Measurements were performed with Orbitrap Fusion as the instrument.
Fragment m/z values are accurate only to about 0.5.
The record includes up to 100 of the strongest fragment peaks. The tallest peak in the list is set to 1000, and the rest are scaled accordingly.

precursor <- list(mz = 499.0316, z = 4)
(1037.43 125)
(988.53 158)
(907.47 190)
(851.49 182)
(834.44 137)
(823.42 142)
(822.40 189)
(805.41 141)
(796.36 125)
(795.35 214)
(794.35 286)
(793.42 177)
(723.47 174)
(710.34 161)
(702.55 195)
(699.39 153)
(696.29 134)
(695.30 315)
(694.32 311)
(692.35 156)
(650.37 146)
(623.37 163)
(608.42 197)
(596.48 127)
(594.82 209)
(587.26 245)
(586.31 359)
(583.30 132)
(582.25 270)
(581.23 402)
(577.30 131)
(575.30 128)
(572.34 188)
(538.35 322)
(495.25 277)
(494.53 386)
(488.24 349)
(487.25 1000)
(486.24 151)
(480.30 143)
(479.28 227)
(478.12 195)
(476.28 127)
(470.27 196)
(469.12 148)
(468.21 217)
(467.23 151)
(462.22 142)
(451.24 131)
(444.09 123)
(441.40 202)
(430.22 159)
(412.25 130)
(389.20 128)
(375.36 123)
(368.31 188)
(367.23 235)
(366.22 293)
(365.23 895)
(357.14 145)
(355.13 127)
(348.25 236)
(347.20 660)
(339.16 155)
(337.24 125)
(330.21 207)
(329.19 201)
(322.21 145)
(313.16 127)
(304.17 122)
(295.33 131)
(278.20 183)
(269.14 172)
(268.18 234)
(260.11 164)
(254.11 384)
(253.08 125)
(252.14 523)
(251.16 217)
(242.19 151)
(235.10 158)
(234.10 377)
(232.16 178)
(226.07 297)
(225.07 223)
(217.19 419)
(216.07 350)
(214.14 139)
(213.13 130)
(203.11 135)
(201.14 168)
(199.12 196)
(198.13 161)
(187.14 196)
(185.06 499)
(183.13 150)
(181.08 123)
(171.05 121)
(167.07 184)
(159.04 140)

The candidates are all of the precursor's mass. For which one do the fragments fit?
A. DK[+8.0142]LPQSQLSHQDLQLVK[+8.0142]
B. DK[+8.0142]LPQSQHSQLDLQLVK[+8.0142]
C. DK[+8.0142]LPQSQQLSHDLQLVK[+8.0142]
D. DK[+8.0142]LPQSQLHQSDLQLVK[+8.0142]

It is A, DK[+8.0142]LPQSQLSHQDLQLVK[+8.0142]. Matches (b and y ions) = 21 for A, 16 for B, 17 for C and 18 for D.

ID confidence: near certain, 99%
Ions assigned: 183.13: b3++; 234.10: b2-H2O; 252.14: b2; 254.11: y2; 337.24: a3; 339.16: b6++; 347.20: b3-H2O; 365.23: b3; 366.22: b3 isotope; 367.23: y3; 462.22: b4; 495.25: y4; 538.35: y9++; 594.82: y10++; 608.42: y5; 702.55: y12++; 723.47: y6; 805.41: b7; 834.44: y7-NH3; 851.49: y7; 988.53: y8